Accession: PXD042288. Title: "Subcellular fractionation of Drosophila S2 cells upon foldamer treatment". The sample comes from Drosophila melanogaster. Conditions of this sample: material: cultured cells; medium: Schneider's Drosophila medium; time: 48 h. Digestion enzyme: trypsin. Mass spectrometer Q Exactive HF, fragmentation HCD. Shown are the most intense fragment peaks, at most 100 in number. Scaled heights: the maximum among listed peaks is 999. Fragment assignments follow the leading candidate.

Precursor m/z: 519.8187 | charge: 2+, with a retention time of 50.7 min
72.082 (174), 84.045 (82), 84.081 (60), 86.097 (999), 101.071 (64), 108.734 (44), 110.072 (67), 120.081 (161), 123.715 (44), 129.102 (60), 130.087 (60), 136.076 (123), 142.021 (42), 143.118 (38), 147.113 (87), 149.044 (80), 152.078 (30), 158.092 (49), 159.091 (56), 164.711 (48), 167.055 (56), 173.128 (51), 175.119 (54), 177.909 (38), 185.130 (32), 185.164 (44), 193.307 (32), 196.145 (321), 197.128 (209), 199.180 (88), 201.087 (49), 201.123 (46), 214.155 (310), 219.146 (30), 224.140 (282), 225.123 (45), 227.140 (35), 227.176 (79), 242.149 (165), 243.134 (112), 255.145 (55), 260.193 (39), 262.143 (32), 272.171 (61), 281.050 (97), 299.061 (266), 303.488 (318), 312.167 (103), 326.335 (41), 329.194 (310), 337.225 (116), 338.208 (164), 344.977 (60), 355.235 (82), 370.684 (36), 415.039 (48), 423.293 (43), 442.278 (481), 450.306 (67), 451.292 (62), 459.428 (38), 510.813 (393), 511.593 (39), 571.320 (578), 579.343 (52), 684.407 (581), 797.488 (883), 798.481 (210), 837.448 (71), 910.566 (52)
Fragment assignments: immonium L/I 86.10; y7 797.49; y6 684.41; y5 571.32; y4 442.28; parent-H2O++ 510.81; y3 329.19; a2 214.16; b2-H2O 224.14; b2 242.15; b3-NH3 338.21; b3-H2O 337.23; int LE 243.13; y3-NH3 312.17; int LL-CO 199.18; b3 355.24; immonium E-H2O 84.05; int LL 227.18; b4-H2O 450.31; a1 101.07; b4-NH3 451.29; y2 272.17; y2-NH3 255.15; y1 175.12; y8 910.57; b5-H2O 579.34; y1-NH3 158.09; b2-NH3 225.12
Best candidate: QLLLEIGPR, confident
PTMs: none
Precursor error: -0.5 ppm
Share of listed intensity explained: 65%
Backbone bonds with an ion: 8 of 8
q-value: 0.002
Protein: Phosphoribosylformylglycinamidine synthase (Pfas, P35421)
Specificity: one end was not made by the enzyme
Residues whose order the peaks leave open: none